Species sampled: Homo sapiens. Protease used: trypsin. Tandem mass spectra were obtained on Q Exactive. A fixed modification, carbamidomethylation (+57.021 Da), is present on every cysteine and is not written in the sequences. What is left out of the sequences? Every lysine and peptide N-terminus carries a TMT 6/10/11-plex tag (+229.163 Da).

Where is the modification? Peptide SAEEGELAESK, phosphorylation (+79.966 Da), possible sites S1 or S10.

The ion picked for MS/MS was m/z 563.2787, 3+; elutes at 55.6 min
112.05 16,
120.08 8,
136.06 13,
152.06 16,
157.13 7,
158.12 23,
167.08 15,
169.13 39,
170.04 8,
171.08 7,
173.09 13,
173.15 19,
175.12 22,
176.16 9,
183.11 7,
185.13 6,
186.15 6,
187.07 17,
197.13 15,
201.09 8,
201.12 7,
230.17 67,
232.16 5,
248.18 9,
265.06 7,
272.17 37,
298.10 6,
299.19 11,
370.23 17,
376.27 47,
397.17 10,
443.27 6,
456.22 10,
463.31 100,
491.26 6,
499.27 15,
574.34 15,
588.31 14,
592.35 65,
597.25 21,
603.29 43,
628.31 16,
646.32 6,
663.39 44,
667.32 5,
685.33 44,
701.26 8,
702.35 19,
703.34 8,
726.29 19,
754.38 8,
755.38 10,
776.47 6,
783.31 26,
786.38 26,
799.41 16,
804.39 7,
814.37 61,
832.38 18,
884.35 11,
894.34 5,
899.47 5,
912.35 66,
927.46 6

For y2 at 463.31, y3 at 592.35 and b6 at 912.35, S1 gives a match and placement on S10 gives none. Position of the modification: S1. Written out: S[Phospho]AEEGELAESK.

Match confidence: very strong, 99%
Labelled peaks: 157.13 (LA-28 internal), 173.09 (AE-28 internal), 185.13 (LA internal), 187.07 (EG internal), 201.09 (AE internal), 230.17 (whole tag), 232.16 (y2^2+), 370.23 (b2-98), 376.27 (y1), 397.17 (b1), 463.31 (y2), 499.27 (b3-98), 574.34 (y3-18), 592.35 (y3), 597.25 (b3), 628.31 (b4-98), 646.32 (y10^2+), 663.39 (y4), 685.33 (b5-98), 726.29 (b4), 776.47 (y5), 783.31 (b5), 814.37 (b6-98), 884.35 (a6), 894.34 (b6-18), 912.35 (b6), 927.46 (b7-98)